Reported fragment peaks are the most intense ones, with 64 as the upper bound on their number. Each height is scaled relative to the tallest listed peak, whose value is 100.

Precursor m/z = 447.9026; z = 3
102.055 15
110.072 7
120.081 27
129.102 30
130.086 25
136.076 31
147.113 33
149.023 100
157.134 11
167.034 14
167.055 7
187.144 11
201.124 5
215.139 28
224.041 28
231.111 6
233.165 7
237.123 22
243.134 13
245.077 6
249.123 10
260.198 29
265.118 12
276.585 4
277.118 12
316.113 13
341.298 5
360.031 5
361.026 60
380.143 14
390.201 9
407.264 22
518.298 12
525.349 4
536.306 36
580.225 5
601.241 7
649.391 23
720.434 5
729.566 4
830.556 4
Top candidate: ITYDEAIEFLK
Est. probability: 99%
Other possibilities: none found
PTMs: none
Formula: C63H96N12O20
Mass error: -0.3 ppm
Matched intensity: 50%
Backbone bonds with an ion: 7 of 10
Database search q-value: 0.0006
Species: Bacillus subtilis
Neutral mass: 1340.686 Da
Ion assignments:
102.055 15 imm. E
110.072 7 none
120.081 27 imm. F
129.102 30 y1-H2O
130.086 25 y1-NH3
136.076 31 imm. Y
147.113 33 y1
149.023 100 none
157.134 11 none
167.034 14 none
167.055 7 none
187.144 11 a2
201.124 5 none
215.139 28 b2
224.041 28 none
231.111 6 none
233.165 7 none
237.123 22 none
243.134 13 none
245.077 6 none
249.123 10 none
260.198 29 y2
265.118 12 none
276.585 4 none
277.118 12 none
316.113 13 DEA internal
341.298 5 none
360.031 5 none
361.026 60 none
380.143 14 TYD internal
390.201 9 IEF internal
407.264 22 y3
518.298 12 y4-H2O
525.349 4 none
536.306 36 y4
580.225 5 none
601.241 7 none
649.391 23 y5
720.434 5 y6
729.566 4 none
830.556 4 none

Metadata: The sample under study is from Bacillus subtilis subsp. subtilis str. 168. Sample details: strain: 168. Digestion protease: trypsin. For these measurements the instrument was Q Exactive.